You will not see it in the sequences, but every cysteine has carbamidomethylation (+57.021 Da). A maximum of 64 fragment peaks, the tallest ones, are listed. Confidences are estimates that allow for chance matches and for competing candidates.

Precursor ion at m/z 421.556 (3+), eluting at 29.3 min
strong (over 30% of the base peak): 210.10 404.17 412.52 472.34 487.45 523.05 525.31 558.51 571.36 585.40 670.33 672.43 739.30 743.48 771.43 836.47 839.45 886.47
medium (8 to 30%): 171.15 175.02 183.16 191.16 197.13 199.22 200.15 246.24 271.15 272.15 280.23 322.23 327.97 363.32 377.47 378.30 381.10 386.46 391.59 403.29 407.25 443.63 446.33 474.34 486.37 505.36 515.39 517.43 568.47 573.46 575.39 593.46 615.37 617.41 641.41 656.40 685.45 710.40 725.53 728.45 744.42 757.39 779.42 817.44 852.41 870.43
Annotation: 191.16 is a2; 246.24 is y2; 272.15 is b3-H2O; 446.33 is y4; 487.45 is y9++; 523.05 is y10++; 558.51 is y11++; 575.39 is y5-H2O; 593.46 is y5; 670.33 is b7; 779.42 is y7; 817.44 is b8; 836.47 is y8
Best candidate: FAAHGADFSIVK
Posterior probability: 99%
Chemical formula: C59H87N15O16; Explained intensity: 26%; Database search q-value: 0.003; Residues whose order the peaks leave open: A6-D7, S9-I10, V11-K12

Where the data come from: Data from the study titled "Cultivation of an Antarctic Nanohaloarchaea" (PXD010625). The protease here was trypsin. Spectra were acquired on Orbitrap Fusion Lumos. The fragment scans are low resolution (about ±0.5 m/z).